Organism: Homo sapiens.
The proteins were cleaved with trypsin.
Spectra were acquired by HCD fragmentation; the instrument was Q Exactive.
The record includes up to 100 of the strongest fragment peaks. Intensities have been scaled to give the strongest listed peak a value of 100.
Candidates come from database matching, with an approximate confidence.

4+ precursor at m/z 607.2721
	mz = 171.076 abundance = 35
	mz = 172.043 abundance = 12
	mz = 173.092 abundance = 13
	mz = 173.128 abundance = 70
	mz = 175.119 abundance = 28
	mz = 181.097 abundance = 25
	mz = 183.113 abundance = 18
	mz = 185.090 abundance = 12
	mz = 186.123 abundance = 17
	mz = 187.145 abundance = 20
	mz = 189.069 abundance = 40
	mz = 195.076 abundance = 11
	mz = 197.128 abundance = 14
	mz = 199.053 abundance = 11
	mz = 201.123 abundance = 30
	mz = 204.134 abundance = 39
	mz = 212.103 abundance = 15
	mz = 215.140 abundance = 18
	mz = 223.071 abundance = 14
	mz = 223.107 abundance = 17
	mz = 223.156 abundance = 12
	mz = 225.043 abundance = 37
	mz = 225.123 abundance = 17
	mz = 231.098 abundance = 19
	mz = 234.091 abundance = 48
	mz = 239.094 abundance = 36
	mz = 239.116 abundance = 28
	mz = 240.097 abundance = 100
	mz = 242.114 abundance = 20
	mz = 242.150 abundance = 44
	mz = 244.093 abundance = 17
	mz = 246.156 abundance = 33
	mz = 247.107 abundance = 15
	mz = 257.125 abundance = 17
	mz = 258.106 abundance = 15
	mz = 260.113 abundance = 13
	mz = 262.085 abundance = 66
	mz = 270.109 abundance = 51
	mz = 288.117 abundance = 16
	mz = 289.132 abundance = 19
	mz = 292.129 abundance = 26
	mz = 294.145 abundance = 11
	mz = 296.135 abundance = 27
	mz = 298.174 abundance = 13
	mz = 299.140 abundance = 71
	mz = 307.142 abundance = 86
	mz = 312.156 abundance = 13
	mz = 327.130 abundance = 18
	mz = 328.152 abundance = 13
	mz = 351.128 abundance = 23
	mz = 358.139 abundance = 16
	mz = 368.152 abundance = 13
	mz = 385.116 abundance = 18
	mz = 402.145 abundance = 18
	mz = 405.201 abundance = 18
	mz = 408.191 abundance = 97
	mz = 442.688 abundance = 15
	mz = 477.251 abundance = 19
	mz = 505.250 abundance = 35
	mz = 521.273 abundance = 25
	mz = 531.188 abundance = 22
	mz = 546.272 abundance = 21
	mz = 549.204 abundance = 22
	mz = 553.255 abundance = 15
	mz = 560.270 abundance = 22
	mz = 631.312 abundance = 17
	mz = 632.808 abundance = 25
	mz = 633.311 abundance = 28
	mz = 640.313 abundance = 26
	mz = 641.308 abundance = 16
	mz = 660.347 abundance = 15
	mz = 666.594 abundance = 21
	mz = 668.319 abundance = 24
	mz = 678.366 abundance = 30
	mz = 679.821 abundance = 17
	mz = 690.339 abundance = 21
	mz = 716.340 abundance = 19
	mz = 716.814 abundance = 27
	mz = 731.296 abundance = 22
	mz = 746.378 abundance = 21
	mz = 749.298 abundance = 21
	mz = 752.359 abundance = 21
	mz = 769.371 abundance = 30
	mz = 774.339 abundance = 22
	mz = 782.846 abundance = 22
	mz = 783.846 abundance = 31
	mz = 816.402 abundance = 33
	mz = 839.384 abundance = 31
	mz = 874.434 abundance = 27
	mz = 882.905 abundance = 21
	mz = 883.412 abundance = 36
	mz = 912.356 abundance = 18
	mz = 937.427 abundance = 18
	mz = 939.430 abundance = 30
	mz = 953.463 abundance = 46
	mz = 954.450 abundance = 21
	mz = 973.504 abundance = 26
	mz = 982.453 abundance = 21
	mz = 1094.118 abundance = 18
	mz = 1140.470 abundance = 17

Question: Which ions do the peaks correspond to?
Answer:
m/z 307.142: y2 +C(+57.02)K
m/z 408.191: y3 +T
m/z 521.273: y4 +I
m/z 816.402: y7 +GTH
m/z 953.463: y8 +H
m/z 782.846: y13^2
m/z 839.384: y14^2 +L
m/z 882.905: y15^2 +S
m/z 939.430: y16^2 +L
m/z 262.085: b2 +C(+57.02)T
m/z 549.204: b5 +GTE
m/z 1140.470: b20^2
m/z 289.132: y2-H2O
m/z 640.313: y5-H2O
m/z 641.308: y5-NH3
m/z 716.814: y12-NH3^2
m/z 774.339: y13-NH3^2
m/z 402.145: b4-H2O
m/z 531.188: b5-H2O
m/z 731.296: b7-H2O
m/z 234.091: a2
m/z 270.109: int GTE-H2O
m/z 288.117: int GTE
m/z 296.135: int HGT
m/z 883.412: y15^2 iso1

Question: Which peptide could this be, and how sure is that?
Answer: C(+57.02)TGTELSLDQC(+57.02)AHHGTHITC(+57.02)K
Certainty: near certain, 99%
Competing matches: none found

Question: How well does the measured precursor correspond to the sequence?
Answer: +0.8 ppm, based on a calculated m/z of 607.2716.